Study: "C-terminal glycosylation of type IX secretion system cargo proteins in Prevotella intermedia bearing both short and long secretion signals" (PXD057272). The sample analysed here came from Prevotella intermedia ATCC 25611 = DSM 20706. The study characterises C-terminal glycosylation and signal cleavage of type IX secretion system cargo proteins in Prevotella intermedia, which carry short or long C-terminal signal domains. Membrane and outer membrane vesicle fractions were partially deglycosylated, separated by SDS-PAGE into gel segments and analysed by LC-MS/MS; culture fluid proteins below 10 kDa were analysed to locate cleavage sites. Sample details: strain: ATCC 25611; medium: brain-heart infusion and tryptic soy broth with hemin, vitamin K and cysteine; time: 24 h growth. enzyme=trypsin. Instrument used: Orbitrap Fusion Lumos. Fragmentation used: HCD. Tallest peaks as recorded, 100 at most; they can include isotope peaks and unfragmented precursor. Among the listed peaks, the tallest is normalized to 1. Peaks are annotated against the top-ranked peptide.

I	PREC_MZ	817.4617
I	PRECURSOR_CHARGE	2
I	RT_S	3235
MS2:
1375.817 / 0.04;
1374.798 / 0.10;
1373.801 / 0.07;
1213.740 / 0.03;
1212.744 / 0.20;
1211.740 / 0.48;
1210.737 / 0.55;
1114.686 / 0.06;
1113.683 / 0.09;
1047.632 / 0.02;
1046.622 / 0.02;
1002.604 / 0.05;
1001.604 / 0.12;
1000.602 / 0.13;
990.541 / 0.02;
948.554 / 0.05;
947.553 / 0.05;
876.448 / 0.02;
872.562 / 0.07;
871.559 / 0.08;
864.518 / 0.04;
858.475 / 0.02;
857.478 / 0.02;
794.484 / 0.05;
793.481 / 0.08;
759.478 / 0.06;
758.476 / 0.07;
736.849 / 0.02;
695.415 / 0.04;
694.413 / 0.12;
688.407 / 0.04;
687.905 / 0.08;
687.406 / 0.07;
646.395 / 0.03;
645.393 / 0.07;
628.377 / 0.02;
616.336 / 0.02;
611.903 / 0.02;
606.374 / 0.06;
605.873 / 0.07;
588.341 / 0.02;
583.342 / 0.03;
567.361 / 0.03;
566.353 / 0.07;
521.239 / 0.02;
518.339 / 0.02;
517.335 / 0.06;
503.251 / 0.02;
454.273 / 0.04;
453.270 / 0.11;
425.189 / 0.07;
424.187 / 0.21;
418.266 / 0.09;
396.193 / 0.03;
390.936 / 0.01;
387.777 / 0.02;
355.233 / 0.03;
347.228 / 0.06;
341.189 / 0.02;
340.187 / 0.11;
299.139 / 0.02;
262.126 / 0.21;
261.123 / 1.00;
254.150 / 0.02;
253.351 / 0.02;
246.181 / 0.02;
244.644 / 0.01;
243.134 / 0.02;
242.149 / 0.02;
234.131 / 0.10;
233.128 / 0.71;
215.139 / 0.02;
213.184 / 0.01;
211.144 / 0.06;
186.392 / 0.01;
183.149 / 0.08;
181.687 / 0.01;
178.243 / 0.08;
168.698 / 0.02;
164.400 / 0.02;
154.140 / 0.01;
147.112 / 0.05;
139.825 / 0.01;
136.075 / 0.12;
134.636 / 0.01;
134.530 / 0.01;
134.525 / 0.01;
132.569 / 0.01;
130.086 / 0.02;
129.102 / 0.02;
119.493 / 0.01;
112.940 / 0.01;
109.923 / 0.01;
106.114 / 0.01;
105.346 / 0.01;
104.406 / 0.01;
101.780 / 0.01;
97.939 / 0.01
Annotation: 147.11 = y1+, 246.18 = y2+, 347.23 = y3+, 418.27 = y4+, 517.34 = y5+, 645.39 = y6+, 758.48 = y7+, 871.56 = y8+, 1000.60 = y9+, 1113.68 = y10+, 1210.74 = y11+, 605.87 = y11++, 1373.80 = y12+, 687.41 = y12++, 261.12 = b2+, 424.19 = b3+, 521.24 = b4+, 876.45 = b7+, 129.10 = y1-H2O+, 130.09 = y1-NH3+, 233.13 = a2+, 396.19 = a3+, 183.15 = PI-CO internal, 211.14 = PI internal, 215.14 = IE-CO internal, 242.15 = LQ internal, 243.13 = IE internal, 340.19 = PIE internal, 355.23 = LLQ internal, 453.27 = PIEL internal, 503.25 = YPIE internal, 566.35 = PIELL internal, 694.41 = PIELLQ internal, 136.08 = imm. Y, 234.13 = a2+ M+1, 262.13 = b2+ M+1, 341.19 = PIE internal M+1, 425.19 = b3+ M+1, 454.27 = PIEL internal M+1, 518.34 = y5+ M+1, 567.36 = PIELL internal M+1, 606.37 = y11++ M+1, 646.40 = y6+ M+1, 687.91 = y12++ M+1, 688.41 = y12++ M+2, 695.42 = PIELLQ internal M+1, 759.48 = y7+ M+1, 872.56 = y8+ M+1, 1001.60 = y9+ M+1, 1002.60 = y9+ M+2, 1114.69 = y10+ M+1, 1211.74 = y11+ M+1, 1212.74 = y11+ M+2, 1213.74 = y11+ M+3, 1374.80 = y12+ M+1
Leading candidate: PYYPIELLQVATVK - weak, 50%; or PYYPLELLQVATVK - weak, 50%
The sequence fits with Ile and with Leu.
Neutral mass: 1632.909 Da